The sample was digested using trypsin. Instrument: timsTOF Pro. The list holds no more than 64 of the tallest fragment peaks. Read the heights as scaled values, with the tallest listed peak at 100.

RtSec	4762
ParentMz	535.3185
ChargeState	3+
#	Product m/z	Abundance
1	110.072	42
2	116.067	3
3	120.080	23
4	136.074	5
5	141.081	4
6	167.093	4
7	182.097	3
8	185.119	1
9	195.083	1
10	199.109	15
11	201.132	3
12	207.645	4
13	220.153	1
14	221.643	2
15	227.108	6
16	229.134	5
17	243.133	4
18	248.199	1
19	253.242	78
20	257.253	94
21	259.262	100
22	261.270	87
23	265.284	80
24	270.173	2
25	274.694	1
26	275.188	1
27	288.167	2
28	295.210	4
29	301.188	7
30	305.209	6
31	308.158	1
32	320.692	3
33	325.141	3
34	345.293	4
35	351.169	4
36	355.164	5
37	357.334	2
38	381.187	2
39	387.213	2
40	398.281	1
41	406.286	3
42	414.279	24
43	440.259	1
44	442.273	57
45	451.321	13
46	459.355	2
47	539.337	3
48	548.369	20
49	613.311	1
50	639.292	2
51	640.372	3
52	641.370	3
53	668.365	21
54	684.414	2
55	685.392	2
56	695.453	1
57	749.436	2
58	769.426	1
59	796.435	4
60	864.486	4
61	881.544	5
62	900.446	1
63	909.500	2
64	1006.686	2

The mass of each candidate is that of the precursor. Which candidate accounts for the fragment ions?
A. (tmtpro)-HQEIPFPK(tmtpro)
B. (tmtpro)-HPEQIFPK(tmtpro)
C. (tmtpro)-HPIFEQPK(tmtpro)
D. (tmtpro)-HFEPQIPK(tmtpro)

Best fit: B

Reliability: 98%
Explained peaks:
451.321 → y1
548.369 → y2
274.694 → y2(2+)
695.453 → y3
442.273 → b1
221.643 → b1(2+)
668.365 → b3
796.435 → b4
909.500 → b5
414.279 → a1
640.372 → a3
355.164 → int. PEQ
110.072 → Imm-H
120.080 → Imm-F